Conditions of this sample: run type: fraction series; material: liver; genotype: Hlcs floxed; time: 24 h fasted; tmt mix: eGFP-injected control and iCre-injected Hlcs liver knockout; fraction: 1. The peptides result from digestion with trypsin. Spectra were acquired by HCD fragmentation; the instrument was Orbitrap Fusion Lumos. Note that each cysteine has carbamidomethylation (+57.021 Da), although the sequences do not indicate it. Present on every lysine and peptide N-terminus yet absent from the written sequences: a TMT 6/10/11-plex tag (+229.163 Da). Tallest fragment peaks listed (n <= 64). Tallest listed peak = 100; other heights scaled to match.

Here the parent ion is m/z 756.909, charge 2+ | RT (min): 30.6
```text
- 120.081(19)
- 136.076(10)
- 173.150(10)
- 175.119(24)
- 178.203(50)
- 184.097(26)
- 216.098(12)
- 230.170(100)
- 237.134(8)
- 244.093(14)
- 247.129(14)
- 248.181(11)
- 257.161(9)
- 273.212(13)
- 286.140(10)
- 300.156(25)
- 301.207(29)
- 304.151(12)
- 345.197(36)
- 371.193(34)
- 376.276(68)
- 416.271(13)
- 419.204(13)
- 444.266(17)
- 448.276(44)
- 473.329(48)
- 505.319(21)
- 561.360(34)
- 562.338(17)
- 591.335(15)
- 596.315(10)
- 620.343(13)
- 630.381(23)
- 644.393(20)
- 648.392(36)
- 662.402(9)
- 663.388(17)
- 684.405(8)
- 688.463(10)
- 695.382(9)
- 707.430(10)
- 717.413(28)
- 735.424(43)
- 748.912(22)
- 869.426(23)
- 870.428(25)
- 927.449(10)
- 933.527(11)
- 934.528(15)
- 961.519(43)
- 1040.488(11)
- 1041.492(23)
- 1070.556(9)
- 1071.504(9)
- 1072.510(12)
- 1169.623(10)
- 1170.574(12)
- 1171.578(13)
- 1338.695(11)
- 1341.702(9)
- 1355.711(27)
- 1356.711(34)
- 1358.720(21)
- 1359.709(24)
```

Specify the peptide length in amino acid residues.
The peptide has 9 residues.

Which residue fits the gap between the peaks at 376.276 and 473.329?
Spacing 97.053 -> proline (P), residue mass 97.053.

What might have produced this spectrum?
DVFYDGNPK (confidence 0.99)

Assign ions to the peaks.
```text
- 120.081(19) Imm-F
- 136.076(10) Imm-Y
- 173.150(10) unknown
- 175.119(24) unknown
- 178.203(50) unknown
- 184.097(26) unknown
- 216.098(12) unknown
- 230.170(100) tag ion
- 237.134(8) unknown
- 244.093(14) unknown
- 247.129(14) unknown
- 248.181(11) unknown
- 257.161(9) unknown
- 273.212(13) unknown
- 286.140(10) unknown
- 300.156(25) unknown
- 301.207(29) unknown
- 304.151(12) unknown
- 345.197(36) b1
- 371.193(34) unknown
- 376.276(68) y1
- 416.271(13) a2
- 419.204(13) unknown
- 444.266(17) b2
- 448.276(44) unknown
- 473.329(48) y2
- 505.319(21) unknown
- 561.360(34) unknown
- 562.338(17) unknown
- 591.335(15) b3
- 596.315(10) unknown
- 620.343(13) unknown
- 630.381(23) unknown
- 644.393(20) y4
- 648.392(36) unknown
- 662.402(9) unknown
- 663.388(17) unknown
- 684.405(8) unknown
- 688.463(10) unknown
- 695.382(9) unknown
- 707.430(10) unknown
- 717.413(28) unknown
- 735.424(43) unknown
- 748.912(22) unknown
- 869.426(23) b5
- 870.428(25) b5+i
- 927.449(10) unknown
- 933.527(11) unknown
- 934.528(15) unknown
- 961.519(43) unknown
- 1040.488(11) b7
- 1041.492(23) unknown
- 1070.556(9) unknown
- 1071.504(9) unknown
- 1072.510(12) unknown
- 1169.623(10) unknown
- 1170.574(12) unknown
- 1171.578(13) unknown
- 1338.695(11) unknown
- 1341.702(9) unknown
- 1355.711(27) unknown
- 1356.711(34) unknown
- 1358.720(21) unknown
- 1359.709(24) unknown
```